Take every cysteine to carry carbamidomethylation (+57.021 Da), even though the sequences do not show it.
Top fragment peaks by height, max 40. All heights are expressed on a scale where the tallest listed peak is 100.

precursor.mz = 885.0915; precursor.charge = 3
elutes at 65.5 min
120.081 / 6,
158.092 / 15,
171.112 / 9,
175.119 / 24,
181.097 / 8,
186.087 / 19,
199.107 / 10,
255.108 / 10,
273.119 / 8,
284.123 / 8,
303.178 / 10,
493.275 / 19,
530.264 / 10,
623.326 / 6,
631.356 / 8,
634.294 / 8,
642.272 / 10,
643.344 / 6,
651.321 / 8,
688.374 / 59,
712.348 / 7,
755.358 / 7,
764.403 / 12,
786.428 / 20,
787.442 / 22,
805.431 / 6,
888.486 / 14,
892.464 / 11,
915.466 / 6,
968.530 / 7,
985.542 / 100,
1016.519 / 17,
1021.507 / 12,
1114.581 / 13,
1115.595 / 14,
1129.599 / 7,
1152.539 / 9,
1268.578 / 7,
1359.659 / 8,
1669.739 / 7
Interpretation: NASIQHLQEMDSGQEPTVGSQIQR
Estimated probability: 0.99
Not ruled out: none
Mods: none | Formula: C108H177N35O41S | Theoretical neutral mass: 2652.2562 Da | Bond coverage: 16 of 23 | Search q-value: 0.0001 | Protein: tRNA (guanosine(18)-2'-O)-methyltransferase TARBP1 (TARBP1, Q13395) | Organism: Homo sapiens | Order taken from the database: N1-A2, I4-H6, S12-Q14, S20-I22
Peak labels: 158.09: a2; 171.11: int(PT-CO); 175.12: y1; 181.10: int(PT-H2O); 186.09: b2; 199.11: int(PT); 255.11: b3-H2O; 273.12: b3; 303.18: y2; 493.28: y9 2+; 623.33: a6; 631.36: y5; 634.29: b11 2+; 651.32: b6; 688.37: y6; 764.40: b7; 787.44: y7; 888.49: y8; 892.46: b8; 985.54: y9; 1021.51: b9; 1114.58: y10; 1152.54: b10

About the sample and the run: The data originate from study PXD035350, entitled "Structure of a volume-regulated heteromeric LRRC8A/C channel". The study covers Homo sapiens and Mus musculus. The peptides result from digestion with trypsin. Acquired on Orbitrap Exploris 480.